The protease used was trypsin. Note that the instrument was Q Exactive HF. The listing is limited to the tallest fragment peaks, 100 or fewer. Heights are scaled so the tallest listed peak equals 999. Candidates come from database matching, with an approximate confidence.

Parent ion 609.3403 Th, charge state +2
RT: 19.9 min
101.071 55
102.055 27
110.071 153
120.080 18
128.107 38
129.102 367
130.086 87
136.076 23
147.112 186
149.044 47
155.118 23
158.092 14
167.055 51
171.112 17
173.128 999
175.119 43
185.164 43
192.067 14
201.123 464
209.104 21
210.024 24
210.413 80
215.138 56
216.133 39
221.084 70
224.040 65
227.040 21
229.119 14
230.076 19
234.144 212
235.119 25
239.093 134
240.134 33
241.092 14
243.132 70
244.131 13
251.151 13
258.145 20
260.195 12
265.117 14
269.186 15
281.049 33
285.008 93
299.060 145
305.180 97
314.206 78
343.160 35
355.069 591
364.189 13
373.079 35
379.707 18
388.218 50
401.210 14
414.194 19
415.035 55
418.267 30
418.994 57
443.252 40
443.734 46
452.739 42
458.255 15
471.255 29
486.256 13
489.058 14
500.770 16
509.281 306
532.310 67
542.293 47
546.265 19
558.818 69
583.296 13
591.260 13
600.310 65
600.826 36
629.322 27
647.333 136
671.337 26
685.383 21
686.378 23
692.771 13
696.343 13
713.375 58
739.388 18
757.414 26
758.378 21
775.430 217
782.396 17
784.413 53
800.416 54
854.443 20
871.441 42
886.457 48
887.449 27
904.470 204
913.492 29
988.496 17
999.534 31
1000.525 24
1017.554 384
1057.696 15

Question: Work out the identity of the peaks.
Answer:
147.112,y1
234.144,y2
305.180,y3
418.267,y4
532.310,y5
647.333,y6
775.430,y7
388.218,y7^2
904.470,y8
452.739,y8^2
1017.554,y9
509.281,y9^2
558.818,y10^2
201.123,b2
314.206,b3
443.252,b4
800.416,b7
913.492,b8
129.102,y1-H2O
130.086,y1-NH3
216.133,y2-H2O
258.145,y5-NH3^2
629.322,y6-H2O
757.414,y7-H2O
379.707,y7-NH3^2
886.457,y8-H2O
887.449,y8-NH3
443.734,y8-H2O^2
1000.525,y9-NH3
500.770,y9-NH3^2
782.396,b7-H2O
173.128,a2
600.826,parent-NH3^2
215.138,LE-CO internal
230.076,DN internal
243.132,LE internal
244.131,KD internal
343.160,DNI internal
414.194,DNIA internal
471.255,KDNI internal
486.256,LEKD internal
102.055,immonium E

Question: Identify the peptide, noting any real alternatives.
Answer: TVLEKDNIASK
Confidence in the match: 0.99
Other contenders: none

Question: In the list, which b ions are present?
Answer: b2, b3, b4, b7 and b8.

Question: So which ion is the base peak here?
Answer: m/z 173.128, ion a2, the first 2 residues (TV), charge 1+, minus CO.

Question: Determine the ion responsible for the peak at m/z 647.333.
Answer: Assignment for m/z 647.333: y6, i.e. the last 6 residues (DNIASK), charge 1+.